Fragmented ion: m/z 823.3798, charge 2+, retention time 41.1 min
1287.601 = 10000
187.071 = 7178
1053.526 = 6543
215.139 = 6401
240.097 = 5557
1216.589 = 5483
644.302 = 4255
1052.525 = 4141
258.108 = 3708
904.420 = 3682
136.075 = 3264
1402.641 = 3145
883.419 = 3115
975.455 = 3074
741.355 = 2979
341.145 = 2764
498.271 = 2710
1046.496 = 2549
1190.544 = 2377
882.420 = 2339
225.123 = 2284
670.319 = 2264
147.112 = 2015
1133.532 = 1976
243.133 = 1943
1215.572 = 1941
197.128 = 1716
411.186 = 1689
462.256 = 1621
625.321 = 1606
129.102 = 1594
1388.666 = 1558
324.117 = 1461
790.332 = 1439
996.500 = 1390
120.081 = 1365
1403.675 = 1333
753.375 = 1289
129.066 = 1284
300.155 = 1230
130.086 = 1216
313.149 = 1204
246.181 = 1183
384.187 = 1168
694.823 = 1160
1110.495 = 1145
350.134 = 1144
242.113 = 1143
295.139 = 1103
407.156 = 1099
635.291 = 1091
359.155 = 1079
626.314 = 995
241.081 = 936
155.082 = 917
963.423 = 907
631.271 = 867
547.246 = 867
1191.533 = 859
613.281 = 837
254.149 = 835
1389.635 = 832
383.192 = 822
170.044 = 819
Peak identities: 147.11 is y1+ +K; 498.27 is y4+ +FGF; 670.32 is y6+ +GD; 741.36 is y7+ +A; 904.42 is y8+ +Y; 975.46 is y9+ +A; 1046.50 is y10+ +A; 1133.53 is y11+ +S; 1190.54 is y12+ +G; 1287.60 is y13+ +P; 644.30 is y13++; 694.82 is y14++ +T; 258.11 is b2+ +EQ; 359.16 is b3+ +T; 129.10 is y1-H2O+; 130.09 is y1-NH3+; 635.29 is y13-H2O++; 240.10 is b2-H2O+; 241.08 is b2-NH3+; 341.15 is b3-H2O+; 129.07 is int(AG); 155.08 is int(PG); 242.11 is int(PGS); 313.15 is int(PGSA); 384.19 is int(QTPG); 407.16 is int(YAGD); 120.08 is immonium F; 136.08 is immonium Y
Best match: EQTPGSAAYAGDFGFK (99%)
Mods: none | Monoisotopic mass: 1644.7420 Da | Precursor mass error: +1.8 ppm | Share of listed intensity explained: 48% | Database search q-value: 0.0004 | Measured neutral mass: 1644.745 Da | Cleavage: one end was not made by the enzyme | Order not shown by the fragments: E1-Q2, G11-D12, F13-F15

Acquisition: The digestion used trypsin. Fragmentation | HCD.